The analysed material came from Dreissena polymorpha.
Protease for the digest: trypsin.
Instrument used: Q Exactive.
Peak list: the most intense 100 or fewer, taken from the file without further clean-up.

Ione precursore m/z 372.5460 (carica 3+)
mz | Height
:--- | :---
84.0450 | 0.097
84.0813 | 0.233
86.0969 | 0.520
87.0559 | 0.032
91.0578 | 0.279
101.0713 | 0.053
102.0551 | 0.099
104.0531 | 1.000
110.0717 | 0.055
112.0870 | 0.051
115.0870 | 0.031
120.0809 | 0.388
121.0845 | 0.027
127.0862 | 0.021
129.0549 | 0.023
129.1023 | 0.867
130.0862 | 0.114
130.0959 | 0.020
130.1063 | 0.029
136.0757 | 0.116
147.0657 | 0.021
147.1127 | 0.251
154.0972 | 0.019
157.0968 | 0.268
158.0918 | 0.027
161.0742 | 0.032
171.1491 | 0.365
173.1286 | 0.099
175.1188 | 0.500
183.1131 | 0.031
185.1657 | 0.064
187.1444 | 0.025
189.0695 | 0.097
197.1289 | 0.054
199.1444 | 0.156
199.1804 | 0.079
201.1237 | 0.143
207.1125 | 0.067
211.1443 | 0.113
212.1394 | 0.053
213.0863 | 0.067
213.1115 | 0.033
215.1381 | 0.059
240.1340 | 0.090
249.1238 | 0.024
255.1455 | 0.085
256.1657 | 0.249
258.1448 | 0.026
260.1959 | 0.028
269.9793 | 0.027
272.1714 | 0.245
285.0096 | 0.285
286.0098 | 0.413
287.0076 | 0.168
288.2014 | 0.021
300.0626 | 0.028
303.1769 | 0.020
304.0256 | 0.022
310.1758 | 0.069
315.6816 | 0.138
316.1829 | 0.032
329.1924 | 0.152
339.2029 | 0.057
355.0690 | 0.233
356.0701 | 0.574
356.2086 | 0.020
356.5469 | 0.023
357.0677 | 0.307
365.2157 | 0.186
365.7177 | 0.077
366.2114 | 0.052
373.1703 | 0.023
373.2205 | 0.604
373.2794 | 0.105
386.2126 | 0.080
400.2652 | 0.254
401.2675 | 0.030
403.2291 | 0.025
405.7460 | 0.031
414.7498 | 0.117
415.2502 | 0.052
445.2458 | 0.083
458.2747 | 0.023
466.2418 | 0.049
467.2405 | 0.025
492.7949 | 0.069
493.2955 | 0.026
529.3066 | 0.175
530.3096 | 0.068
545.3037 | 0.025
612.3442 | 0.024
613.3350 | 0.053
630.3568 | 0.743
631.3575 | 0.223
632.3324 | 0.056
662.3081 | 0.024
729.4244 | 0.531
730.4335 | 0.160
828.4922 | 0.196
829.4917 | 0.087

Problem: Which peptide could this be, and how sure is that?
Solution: MGVVVTEKPR
Probability: 99%

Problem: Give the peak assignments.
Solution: 175.1188: y1, 272.1714: y2, 400.2652: y3, 529.3066: y4, 630.3568: y5, 315.6816: y5 2+, 729.4244: y6, 365.2157: y6 2+, 828.4922: y7, 414.7498: y7 2+, 492.7949: y9 2+, 189.0695: b2, 158.0918: y1-NH3, 255.1455: y2-NH3, 612.3442: y5-H2O, 613.3350: y5-NH3, 356.2086: y6-H2O 2+, 405.7460: y7-H2O 2+, 161.0742: a2, 256.1657: internal GVV, 84.0450: Imm-E-H2O, 84.0813: Imm-K-NH3, 102.0551: Imm-E, 104.0531: Imm-M, 112.0870: Imm-R-NH3, 316.1829: y5 2+ M+1, 365.7177: y6 2+ M+1, 401.2675: y3 M+1, 415.2502: y7 2+ M+1, 493.2955: y9 2+ M+1, 530.3096: y4 M+1, 631.3575: y5 M+1, 730.4335: y6 M+1, 829.4917: y7 M+1

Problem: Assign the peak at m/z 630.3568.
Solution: The identity of the m/z 630.3568 peak is y5: the last 5 residues (TEKPR), charge 1+.

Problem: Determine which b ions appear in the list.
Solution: b2.

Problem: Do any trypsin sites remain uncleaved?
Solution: No, none.

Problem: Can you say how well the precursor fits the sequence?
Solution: Calculation gives m/z 372.5462, hence an error of -0.6 ppm.